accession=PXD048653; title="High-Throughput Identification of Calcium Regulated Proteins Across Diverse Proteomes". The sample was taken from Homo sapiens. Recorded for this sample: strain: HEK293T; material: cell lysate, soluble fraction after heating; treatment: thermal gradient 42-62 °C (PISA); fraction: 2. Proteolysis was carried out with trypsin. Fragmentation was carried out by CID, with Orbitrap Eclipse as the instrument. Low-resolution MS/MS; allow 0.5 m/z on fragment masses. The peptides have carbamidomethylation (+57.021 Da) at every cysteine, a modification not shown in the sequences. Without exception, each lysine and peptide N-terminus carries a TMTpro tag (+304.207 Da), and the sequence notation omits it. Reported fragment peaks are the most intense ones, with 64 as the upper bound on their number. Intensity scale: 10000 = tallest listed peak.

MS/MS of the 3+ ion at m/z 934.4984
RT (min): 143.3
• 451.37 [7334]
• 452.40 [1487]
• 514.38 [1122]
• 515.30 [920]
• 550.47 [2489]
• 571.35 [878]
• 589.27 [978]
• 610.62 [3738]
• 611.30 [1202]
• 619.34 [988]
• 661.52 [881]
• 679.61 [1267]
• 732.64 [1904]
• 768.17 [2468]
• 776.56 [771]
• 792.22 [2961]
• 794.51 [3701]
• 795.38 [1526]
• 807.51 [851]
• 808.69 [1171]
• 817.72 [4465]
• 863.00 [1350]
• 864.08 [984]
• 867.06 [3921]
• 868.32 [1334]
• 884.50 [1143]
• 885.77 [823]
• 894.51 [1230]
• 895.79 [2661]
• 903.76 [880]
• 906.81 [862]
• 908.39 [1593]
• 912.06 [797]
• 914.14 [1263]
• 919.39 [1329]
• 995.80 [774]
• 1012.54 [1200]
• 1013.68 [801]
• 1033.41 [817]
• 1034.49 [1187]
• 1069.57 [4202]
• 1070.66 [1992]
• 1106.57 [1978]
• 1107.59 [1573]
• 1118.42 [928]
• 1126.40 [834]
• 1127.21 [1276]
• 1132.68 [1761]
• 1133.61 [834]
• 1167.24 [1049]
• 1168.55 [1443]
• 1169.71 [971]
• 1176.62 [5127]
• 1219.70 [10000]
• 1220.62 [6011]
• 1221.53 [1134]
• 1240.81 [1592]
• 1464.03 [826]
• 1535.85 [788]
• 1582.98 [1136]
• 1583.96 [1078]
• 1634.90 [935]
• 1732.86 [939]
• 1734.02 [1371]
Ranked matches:
1. VNAAM[Oxidation]NGQLPFAVVGSMDEVK (0.99)
Modifications: oxidation on M5
Molecular formula: C110[13C]14H203N27[15N]4O37S2
Intensity explained: 68%
Backbone bonds with an ion: 14 of 20
Species: Homo sapiens
Measured neutral mass: 2800.473 Da
Peak identities: 451.37 (y1); 550.47 (y2); 679.61 (y3); 794.51 (y4); 1012.54 (y6); 1069.57 (y7); 1168.55 (y8); 1582.98 (y12); 792.22 (y12 2+); 912.06 (y14 2+); 589.27 (b3); 807.51 (b5); 1106.57 (b8); 1219.70 (b9); 610.62 (b9 2+); 732.64 (b11 2+); 768.17 (b12 2+); 817.72 (b13 2+); 1732.86 (b14); 867.06 (b14 2+); 895.79 (b15 2+); 776.56 (y4-H2O); 571.35 (b3-H2O); 808.69 (b13-H2O 2+); 995.80 (b17-H2O 2+); 1167.24 (b20-H2O 2+); 452.40 (y1 13C); 795.38 (y4 13C); 1013.68 (y6 13C); 1070.66 (y7 13C); 1107.59 (b8 13C); 1169.71 (y8 13C); 1220.62 (b9 13C); 1583.96 (y12 13C)